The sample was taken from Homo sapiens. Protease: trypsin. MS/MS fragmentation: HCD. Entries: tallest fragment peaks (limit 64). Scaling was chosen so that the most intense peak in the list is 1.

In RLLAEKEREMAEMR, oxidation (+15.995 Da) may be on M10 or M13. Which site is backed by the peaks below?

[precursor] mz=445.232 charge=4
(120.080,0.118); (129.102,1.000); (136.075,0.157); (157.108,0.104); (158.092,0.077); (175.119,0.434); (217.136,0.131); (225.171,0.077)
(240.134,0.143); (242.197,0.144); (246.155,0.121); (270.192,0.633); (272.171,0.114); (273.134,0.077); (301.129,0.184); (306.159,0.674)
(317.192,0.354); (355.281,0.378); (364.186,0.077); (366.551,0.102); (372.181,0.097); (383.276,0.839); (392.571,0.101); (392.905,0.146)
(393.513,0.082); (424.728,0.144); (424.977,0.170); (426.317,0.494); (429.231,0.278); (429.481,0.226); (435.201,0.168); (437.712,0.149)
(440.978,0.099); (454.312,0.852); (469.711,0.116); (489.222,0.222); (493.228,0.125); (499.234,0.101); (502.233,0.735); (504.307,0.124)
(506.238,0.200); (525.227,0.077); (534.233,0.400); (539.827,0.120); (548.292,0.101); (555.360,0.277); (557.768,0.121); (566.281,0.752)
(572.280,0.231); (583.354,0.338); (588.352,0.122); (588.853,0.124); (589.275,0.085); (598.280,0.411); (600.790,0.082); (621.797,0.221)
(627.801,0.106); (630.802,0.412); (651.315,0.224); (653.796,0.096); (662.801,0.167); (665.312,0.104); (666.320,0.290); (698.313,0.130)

The residue carrying it is M10: RLLAEKEREM[Oxidation]AEMR. A modification at M10 accounts for y2 at 306.159, y3 at 435.201 and y4 at 506.238, whereas one at M13 does not.

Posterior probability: 99%
Peaks accounted for:
454.312	b4
383.276	b3
566.281	y9-CH4SO 2+
502.233	y8-CH4SO 2+
306.159	y2
270.192	b2
426.317	a4
175.119	y1
630.802	y10-CH4SO 2+
598.280	y9 2+
534.233	y8 2+
355.281	a3
583.354	b5
666.320	y11-CH4SO 2+
429.231	precursor-CH4SO 4+
555.360	a5
429.481	precursor-CH4SO 4+ iso1
506.238	y4
435.201	y3
662.801	y10 2+
437.712	y7-CH4SO 2+
242.197	a2
698.313	y11 2+
469.711	y7 2+
157.108	y1-H2O
440.978	precursor-NH3 4+
653.796	y10-H2O 2+
589.275	y9-H2O 2+
525.227	y8-H2O 2+
158.092	y1-NH3